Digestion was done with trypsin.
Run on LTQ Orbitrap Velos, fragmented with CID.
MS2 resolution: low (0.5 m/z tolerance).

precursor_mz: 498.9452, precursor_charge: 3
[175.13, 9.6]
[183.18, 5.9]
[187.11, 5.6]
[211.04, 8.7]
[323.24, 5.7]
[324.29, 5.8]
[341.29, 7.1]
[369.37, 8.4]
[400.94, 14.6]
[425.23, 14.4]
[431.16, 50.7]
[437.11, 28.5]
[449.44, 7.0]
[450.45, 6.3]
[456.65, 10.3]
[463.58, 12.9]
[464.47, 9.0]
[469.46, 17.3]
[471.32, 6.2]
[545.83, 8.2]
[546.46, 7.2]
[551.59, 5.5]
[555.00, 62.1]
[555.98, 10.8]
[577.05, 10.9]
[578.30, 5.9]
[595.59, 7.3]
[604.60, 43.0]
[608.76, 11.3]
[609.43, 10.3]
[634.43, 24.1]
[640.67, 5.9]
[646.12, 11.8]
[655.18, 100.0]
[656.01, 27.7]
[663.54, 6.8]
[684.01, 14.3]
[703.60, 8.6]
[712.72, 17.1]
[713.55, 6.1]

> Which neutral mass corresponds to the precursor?
Taking the proton mass 1.00728 off the m/z and then multiplying by 3 gives 1493.814 Da.

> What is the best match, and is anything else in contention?
ADTVSKTELQKFK, secure, 99%

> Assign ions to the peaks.
187.11,b2
437.11,y11+++
545.83,y9-H2O++
555.00,y9++
604.60,y10++
655.18,y11++
663.54,y5
703.60,y12-H2O++ or b7
712.72,y12++

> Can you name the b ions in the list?
b2.